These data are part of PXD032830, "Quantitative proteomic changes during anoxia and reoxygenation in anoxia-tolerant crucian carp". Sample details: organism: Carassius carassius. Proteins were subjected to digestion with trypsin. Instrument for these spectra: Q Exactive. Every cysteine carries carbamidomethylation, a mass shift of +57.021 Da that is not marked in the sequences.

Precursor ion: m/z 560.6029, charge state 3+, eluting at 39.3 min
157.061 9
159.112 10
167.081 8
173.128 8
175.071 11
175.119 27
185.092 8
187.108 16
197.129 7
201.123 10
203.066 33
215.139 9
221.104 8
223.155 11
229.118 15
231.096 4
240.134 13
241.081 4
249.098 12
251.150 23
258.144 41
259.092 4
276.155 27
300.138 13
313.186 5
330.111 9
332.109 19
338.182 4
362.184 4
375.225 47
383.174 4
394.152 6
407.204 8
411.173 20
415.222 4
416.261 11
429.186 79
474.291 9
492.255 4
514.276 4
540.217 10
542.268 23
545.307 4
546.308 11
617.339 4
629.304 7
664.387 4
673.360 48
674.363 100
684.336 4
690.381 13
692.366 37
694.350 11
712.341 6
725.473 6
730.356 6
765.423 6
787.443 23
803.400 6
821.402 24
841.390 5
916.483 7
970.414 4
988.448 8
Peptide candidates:
  YQHLSTEEMSVVEK (confidence 99%)
Molecular formula: C72H114N18O26S; Matched intensity: 60%; Neutral mass: 1678.787 Da
Ion assignments: 276.16 (y2+ +EK), 375.23 (y3+ +V), 474.29 (y4+ +V), 692.37 (y6+ +MS), 821.40 (y7+ +E), 429.19 (b3+ +YQH), 542.27 (b4+ +L), 629.30 (b5+ +S), 730.36 (b6+ +T), 988.45 (b8+ +EE), 258.14 (y2-H2O+), 674.36 (y6-H2O+), 803.40 (y7-H2O+), 411.17 (b3-H2O+), 712.34 (b6-H2O+), 841.39 (b7-H2O+), 970.41 (b8-H2O+), 514.28 (a4+), 159.11 (int. SV-CO), 173.13 (int. LS-CO), 187.11 (int. SV), 201.12 (int. LS), 223.16 (int. HL-CO), 229.12 (int. VE), 231.10 (int. TE), 241.08 (int. EE-H2O), 251.15 (int. HL), 259.09 (int. EE), 338.18 (int. HLS)